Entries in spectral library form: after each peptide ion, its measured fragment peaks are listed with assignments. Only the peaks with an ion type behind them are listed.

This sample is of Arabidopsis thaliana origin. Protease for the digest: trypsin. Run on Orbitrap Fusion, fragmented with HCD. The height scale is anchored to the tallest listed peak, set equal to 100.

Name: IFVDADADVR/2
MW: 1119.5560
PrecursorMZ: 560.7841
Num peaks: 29
86.097 61 imm. L/I
120.082 51 imm. F
175.121 10 y(1)+
187.073 2 int. DA
187.111 4 int. VD-CO
215.106 6 int. VD
219.153 12 int. FV-CO
233.168 92 a(2)+
247.148 4 int. FV
257.164 2 y(2)-NH3+
261.164 56 b(2)+
274.192 68 y(2)+
302.103 2 int. DAD
360.233 2 b(3)+
362.176 4 int. FVD
372.192 1 y(3)-NH3+
373.139 2 int. DADA
389.221 2 y(3)+
401.173 2 int. VDAD
460.259 21 y(4)+
475.260 1 b(4)+
575.290 12 y(5)+
646.327 38 y(6)+
744.328 2 y(7)-NH3+
761.355 78 y(7)+
842.410 2 y(8)-H2O+
843.397 1 y(8)-NH3+
860.426 100 y(8)+
1007.496 25 y(9)+
Match confidence: confident, 99%

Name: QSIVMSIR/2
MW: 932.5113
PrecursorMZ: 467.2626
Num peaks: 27
84.044 15 imm. Q-NH3
86.096 69 imm. L/I
101.071 13 a(1)+
158.093 5 y(1)-NH3+
173.128 6 int. SI-CO
175.119 25 y(1)+
185.164 5 int. IV-CO
188.104 8 a(2)+
198.087 34 b(2)-H2O+
199.072 4 b(2)-NH3+
201.124 7 int. SI
213.159 4 int. IV
216.099 10 b(2)+
271.176 8 y(2)-NH3+
288.204 9 y(2)+
311.172 17 b(3)-H2O+
312.157 8 b(3)-NH3+
329.182 5 b(3)+
358.207 6 y(3)-NH3+
375.237 39 y(3)+
410.238 6 b(4)-H2O+
458.259 76 precursor-H2O++
488.264 4 y(4)-H2O+
506.277 100 y(4)+
605.346 97 y(5)+
718.430 48 y(6)+
805.463 22 y(7)+
Match confidence: confident, 99%

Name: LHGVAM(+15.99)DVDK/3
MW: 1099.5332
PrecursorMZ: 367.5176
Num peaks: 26
84.082 84 imm. K-NH3
86.097 60 imm. L/I
88.040 14 imm. D
110.072 74 imm. H
129.104 100 y(1)-H2O+
130.088 64 y(1)-NH3+
143.119 6 int. VA-CO
147.115 73 y(1)+
157.099 10 int. GV
171.115 13 int. VA
195.089 16 int. HG
223.158 20 a(2)+
244.132 15 y(2)-H2O+
245.116 8 y(2)-NH3+
251.154 79 b(2)+
262.144 95 y(2)+
294.161 18 int. HGV
308.176 71 b(3)+
361.215 27 y(3)+
365.199 31 int. HGVA
379.251 17 a(4)+
407.246 37 b(4)+
450.290 18 a(5)+
476.243 49 y(4)+
478.284 69 b(5)+
630.319 14 y(6)-CH4SO+
Match confidence: confident, 99%

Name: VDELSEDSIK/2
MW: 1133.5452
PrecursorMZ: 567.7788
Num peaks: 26
84.045 6 imm. E-H2O
84.082 5 imm. K-NH3
86.097 9 imm. L/I
102.056 14 imm. E
129.104 10 y(1)-H2O+
130.087 5 y(1)-NH3+
147.115 12 y(1)+
187.110 39 a(2)+
215.106 81 b(2)+
217.084 7 int. SE
245.080 28 int. DE
260.201 10 y(2)+
326.139 5 b(3)-H2O+
344.151 41 b(3)+
347.234 19 y(3)+
358.164 6 int. DEL
419.146 10 int. SEDS
445.197 8 int. DELS
462.264 18 y(4)+
591.310 13 y(5)+
678.342 100 y(6)+
791.428 54 y(7)+
902.459 12 y(8)-H2O+
920.472 45 y(8)+
1017.485 9 y(9)-H2O+
1035.502 55 y(9)+
Match confidence: confident, 99%